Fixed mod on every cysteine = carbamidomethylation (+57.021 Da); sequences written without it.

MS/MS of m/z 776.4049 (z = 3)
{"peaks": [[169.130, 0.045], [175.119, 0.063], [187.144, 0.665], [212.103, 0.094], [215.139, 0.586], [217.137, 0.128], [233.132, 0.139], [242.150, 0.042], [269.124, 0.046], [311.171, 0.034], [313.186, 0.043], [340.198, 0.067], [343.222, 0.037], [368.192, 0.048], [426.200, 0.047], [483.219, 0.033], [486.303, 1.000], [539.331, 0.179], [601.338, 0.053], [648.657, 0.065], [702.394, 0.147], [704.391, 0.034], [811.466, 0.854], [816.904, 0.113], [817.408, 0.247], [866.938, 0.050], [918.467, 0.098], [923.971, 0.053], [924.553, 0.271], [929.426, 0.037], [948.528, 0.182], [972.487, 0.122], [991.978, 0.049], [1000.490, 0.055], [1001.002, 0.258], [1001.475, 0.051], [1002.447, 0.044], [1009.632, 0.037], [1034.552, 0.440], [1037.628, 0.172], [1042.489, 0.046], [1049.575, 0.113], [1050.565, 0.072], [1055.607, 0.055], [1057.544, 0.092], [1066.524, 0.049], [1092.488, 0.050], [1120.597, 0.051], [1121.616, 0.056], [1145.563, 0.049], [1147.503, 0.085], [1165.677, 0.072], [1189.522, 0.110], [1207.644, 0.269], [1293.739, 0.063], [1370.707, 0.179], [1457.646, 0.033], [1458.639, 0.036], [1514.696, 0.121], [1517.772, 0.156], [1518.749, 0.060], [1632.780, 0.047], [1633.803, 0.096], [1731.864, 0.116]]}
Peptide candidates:
1) TLIGPNVN[Deamidated]FYSATHPIDPITR (prob. 95%)
Molecular formula: C106H163N27O32 | Calculated mass: 2326.1957 Da | Mass error: -1.2 ppm | Bonds covered: 14 of 20 | From protein: Maltose/galactoside acetyltransferase domain-containing protein (SMACR_08658, A0A8S8ZKL0) | Organism: Sordaria macrospora | Order not fixed by the main ion series: T1-L2, G4-N6, P15-I16, P18-T20
Fragment annotation:
175.119 y1+
187.144 a2+
212.103 int. PN
215.139 b2+
269.124 int. GPN
311.171 int. PNV
368.192 int. GPNV
426.200 int. PNVN[Deamidated]
486.303 y4+
601.338 y5+
811.466 y7+
816.904 y14++
948.528 y8+
991.978 y18-NH3++
1000.490 y18++
1049.575 y9+
1120.597 y10+
1207.644 y11+
1370.707 y12+
1517.772 y13+
1632.780 y14+
1731.864 y15+

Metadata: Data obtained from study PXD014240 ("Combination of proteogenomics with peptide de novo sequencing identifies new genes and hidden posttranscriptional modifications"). The sample derives from Sordaria macrospora. The sample: strain: R19027 (wild type); genotype: wild type; genome: PRJNA391581; material: mycelium; time: 7 days; medium: BMM liquid medium; method: trypsin digestion, pH 8. Protein cleavage by trypsin.